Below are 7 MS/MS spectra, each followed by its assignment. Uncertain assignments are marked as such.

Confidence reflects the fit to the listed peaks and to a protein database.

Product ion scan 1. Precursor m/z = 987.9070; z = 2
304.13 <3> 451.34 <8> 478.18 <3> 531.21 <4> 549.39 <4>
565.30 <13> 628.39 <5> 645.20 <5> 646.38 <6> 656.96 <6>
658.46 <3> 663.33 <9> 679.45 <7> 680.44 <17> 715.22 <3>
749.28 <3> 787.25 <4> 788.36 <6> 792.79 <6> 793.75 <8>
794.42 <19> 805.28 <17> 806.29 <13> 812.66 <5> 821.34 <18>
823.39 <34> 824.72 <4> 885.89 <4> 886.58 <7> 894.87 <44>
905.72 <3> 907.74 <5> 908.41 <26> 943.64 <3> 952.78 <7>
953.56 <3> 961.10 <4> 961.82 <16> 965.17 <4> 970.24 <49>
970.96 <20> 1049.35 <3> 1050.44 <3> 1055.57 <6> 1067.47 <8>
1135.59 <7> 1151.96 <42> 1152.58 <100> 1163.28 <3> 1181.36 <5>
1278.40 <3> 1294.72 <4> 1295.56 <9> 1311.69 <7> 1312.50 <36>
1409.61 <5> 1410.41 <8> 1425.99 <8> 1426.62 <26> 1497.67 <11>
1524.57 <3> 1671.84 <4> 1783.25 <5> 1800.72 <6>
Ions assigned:
y2 +ER 304.13
y3 +F 451.34
y4 +N 565.30
y5 +N(+0.98) 680.44
y6 +N 794.42
y7 +N 908.41
y8 +F 1055.57
y9 +P 1152.58
y10 +C(+57.02) 1312.50
y10++ 656.96
y11 +N 1426.62
y12 +A 1497.67
y12++ 749.28
y13++ +S 792.79
y14++ +G 821.34
y15++ +F 894.87
b5 478.18
b6 +A 549.39
b7 +N 663.33
b8 +C(+57.02) 823.39
b10 +PF 1067.47
b12 +NN 1295.56
b14 +N(+0.98)N 1524.57
b15 +F 1671.84
b16 +E 1800.72
y9-NH3 1135.59
y10-H2O 1294.72
y11-NH3 1409.61
y15-H2O++ 885.89
b6-H2O 531.21
b7-H2O 645.20
b7-NH3 646.38
b8-H2O 805.28
Candidate: ADFGSANC(+57.02)PFNNN(+0.98)NFER, 0.80; or ADFGSANC(+57.02)PFNN(+0.98)NNFER, 0.15
The site of the modification is ambiguous.

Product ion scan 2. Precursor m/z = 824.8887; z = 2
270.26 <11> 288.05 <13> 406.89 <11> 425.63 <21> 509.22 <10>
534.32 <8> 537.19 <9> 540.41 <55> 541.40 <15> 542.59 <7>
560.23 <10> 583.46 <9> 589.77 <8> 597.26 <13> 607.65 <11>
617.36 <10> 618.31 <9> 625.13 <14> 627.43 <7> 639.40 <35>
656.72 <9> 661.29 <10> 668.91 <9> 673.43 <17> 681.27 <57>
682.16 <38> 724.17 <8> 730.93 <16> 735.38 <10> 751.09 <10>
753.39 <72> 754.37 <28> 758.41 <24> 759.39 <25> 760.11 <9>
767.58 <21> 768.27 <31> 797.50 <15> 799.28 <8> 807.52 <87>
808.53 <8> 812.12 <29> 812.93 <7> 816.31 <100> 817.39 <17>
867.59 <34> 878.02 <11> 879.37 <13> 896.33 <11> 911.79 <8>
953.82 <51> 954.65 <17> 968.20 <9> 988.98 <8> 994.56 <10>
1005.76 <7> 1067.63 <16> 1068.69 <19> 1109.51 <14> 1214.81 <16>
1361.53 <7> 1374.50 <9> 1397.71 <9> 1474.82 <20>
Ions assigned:
y4 540.41
y5 +V 639.40
y6 +N 753.39
y8 +SL 953.82
y9 +N 1067.63
y9++ 534.32
y10 +F 1214.81
y13++ +GDF 767.58
b8 896.33
b10 +NV 1109.51
b12 +DH 1361.53
b13 +I 1474.82
b8-NH3 879.37
b3-H2O or y2-H2O 270.26
b3 or y2 288.05
y11++ or b12++ 681.27
p-H2O++ 816.31
y4 13C 541.40
y6 13C 754.37
y8 13C 954.65
Candidate: N(+0.98)GDFFNSLNVDHIR, 0.95

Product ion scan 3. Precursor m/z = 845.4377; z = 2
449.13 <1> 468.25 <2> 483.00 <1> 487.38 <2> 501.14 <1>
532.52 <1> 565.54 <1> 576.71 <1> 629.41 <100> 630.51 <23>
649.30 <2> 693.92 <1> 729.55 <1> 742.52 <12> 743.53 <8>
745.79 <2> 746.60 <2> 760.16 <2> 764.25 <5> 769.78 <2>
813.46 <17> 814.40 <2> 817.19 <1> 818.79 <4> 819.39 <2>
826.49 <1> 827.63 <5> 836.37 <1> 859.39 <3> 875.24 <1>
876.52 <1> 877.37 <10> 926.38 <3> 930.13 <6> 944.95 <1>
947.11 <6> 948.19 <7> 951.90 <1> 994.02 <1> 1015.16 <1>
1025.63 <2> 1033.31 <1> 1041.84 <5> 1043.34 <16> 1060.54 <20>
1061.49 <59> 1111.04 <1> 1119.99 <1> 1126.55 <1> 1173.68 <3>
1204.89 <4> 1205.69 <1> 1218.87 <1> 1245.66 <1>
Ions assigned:
y6 629.41
y7 +I 742.52
y8 +A 813.46
y9 +I 926.38
b7 764.25
b8 +I 877.37
b9 +A 948.19
b10 +I 1061.49
b5-H2O 468.25
b8-H2O 859.39
b10-H2O 1043.34
y6 13C 630.51
y7 13C 743.53
y8 13C 814.40
Candidate: GLGEQ(+0.98)YDIAIPSGQLK, 0.95

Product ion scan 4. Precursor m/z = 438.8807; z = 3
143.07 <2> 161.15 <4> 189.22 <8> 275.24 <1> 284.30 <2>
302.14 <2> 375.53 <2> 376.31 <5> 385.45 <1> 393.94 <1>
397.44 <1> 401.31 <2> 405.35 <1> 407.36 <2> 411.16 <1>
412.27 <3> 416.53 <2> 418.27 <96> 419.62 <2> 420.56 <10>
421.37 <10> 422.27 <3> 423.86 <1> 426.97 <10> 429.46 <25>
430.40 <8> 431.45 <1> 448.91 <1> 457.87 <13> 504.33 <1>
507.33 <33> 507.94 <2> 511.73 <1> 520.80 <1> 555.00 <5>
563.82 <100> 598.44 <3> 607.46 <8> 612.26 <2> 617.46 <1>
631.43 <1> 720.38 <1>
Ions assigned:
y8++ 429.46
y9++ +G 457.87
y10++ +V 507.33
y11++ +L 563.82
y11+++ 376.31
y12++ +S 607.46
b2 +TS 189.22
b4 +LV 401.31
y11-H2O++ 555.00
y12-H2O++ 598.44
b3-H2O 284.30
a2 161.15
y8-H2O++ or y8-NH3++ 420.56
Candidate: TSLVGHSENN(+0.98)GAK, 0.90; or TSLVGHSEN(+0.98)NGAK, 0.10
The site of the modification is ambiguous.

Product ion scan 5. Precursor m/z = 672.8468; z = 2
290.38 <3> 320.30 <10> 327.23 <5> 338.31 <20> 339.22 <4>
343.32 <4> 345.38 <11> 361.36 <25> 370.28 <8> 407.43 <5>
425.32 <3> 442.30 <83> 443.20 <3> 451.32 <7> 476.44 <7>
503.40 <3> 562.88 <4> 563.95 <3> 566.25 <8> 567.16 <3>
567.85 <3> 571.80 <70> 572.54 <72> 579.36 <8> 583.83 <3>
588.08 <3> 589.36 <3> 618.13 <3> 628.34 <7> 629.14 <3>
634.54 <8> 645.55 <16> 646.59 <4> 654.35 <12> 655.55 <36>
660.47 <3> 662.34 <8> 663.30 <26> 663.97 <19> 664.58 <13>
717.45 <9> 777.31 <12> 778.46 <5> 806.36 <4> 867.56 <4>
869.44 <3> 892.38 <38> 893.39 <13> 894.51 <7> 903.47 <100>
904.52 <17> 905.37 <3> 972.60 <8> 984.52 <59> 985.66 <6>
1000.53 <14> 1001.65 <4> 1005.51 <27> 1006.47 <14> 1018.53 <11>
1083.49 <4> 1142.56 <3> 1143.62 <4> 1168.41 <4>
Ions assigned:
y3 +VSR 361.36
y4 +D 476.44
y5 +L 589.36
y6 +Q 717.45
y8 +GE 903.47
y9 +N(+0.98) 1018.53
b3 +GLR 327.23
b4 +N(+0.98) 442.30
b6 +GE 628.34
b8 +QL 869.44
b9 +D 984.52
b10 +V 1083.49
y3-H2O 343.32
y9-H2O 1000.53
b4-NH3 425.32
p-H2O++ 663.97
b4 13C 443.20
b6 13C 629.14
y8 13C 904.52
b9 13C 985.66
y9-H2O 13C 1001.65
Candidate: GLRN(+0.98)GEQLDVSR, 0.99

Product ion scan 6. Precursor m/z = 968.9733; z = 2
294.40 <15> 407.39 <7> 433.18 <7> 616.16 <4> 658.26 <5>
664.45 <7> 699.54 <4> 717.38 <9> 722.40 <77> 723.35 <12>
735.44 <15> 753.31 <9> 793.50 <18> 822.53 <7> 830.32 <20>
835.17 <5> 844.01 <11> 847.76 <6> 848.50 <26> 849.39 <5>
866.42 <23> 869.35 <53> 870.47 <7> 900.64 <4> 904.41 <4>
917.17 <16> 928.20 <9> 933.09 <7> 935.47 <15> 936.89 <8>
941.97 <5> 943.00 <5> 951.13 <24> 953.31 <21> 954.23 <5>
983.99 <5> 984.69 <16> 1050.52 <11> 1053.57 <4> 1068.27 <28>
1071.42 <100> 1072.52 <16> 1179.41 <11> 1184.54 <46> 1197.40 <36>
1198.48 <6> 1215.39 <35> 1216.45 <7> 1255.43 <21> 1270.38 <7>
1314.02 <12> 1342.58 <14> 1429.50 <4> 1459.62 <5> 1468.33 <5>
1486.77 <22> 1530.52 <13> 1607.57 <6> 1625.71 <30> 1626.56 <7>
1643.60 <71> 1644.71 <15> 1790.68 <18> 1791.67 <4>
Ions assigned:
y3 +IFK 407.39
y6 +PM(+15.99)A 722.40
y7 +F 869.35
y9 +SD 1071.42
y10 +L 1184.54
y11 +A 1255.43
y12 +S 1342.58
y13 +S 1429.50
y14 +G 1486.77
y15++ +V 793.50
y16++ +T 844.01
b8 753.31
b9 +L 866.42
b10 +S 953.31
b11 +D 1068.27
b12 +F 1215.39
b14 +PM(+15.99) 1459.62
b15 +A 1530.52
b16 +I 1643.60
b17 +F 1790.68
y9-H2O 1053.57
b4-H2O 433.18
b7-H2O 664.45
b9-H2O 848.50
b10-H2O 935.47
b11-H2O 1050.52
b12-H2O 1197.40
b16-H2O 1625.71
y6 13C 723.35
b9-H2O 13C 849.39
y7 13C 870.47
b10 13C 954.23
y9 13C 1072.52
b12-H2O 13C 1198.48
b12 13C 1216.45
b16-H2O 13C 1626.56
b16 13C 1644.71
b17 13C 1791.67
Candidate: SYTVGSSALSDFPM(+15.99)AIFK, 0.95

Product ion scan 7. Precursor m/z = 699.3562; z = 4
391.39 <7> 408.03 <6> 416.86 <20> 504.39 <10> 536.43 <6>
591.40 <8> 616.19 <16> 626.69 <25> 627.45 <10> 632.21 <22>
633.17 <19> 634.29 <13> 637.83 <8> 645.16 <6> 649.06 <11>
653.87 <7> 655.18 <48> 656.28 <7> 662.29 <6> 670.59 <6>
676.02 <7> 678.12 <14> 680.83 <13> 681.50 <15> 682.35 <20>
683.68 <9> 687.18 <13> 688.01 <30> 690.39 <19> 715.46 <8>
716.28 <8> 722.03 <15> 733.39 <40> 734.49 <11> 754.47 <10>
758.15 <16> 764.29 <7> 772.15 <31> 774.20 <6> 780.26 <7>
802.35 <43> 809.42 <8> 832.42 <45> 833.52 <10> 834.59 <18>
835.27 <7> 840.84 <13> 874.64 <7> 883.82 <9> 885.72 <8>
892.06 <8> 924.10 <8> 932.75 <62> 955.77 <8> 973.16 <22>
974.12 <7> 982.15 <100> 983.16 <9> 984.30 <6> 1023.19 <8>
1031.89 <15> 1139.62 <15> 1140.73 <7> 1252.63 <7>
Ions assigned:
y4 504.39
y5 +Q 632.21
y6 +T 733.39
y7 +V 832.42
y7++ 416.86
y15++ 772.15
y17++ +NL 885.72
y22+++ 780.26
b7 809.42
b10 +SEN 1139.62
b11 +L 1252.63
b18++ 932.75
b19++ +V 982.15
b20++ +V 1031.89
b23+++ +TQL 802.35
y6-H2O 715.46
b19-H2O++ 973.16
b19+++ or b12++ 655.18
y6 13C 734.49
y7 13C 833.52
b10 13C 1140.73
Candidate: C(+39.99)DVVRPVSENLGKPANSGVVTQLDEK, 0.65

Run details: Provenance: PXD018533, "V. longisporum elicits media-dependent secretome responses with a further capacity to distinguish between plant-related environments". The biological material was derived from Verticillium longisporum. Conditions of this sample: strain: Vl43; material: culture supernatant (exoproteome); medium: simulated xylem medium; time: 4 days in test medium after 4 days pre-culture. Protease used: trypsin. The mass spectrometer used was LTQ Orbitrap Velos, with CID as the fragmentation method. Fragment masses are of low resolution, good to about 0.5 m/z.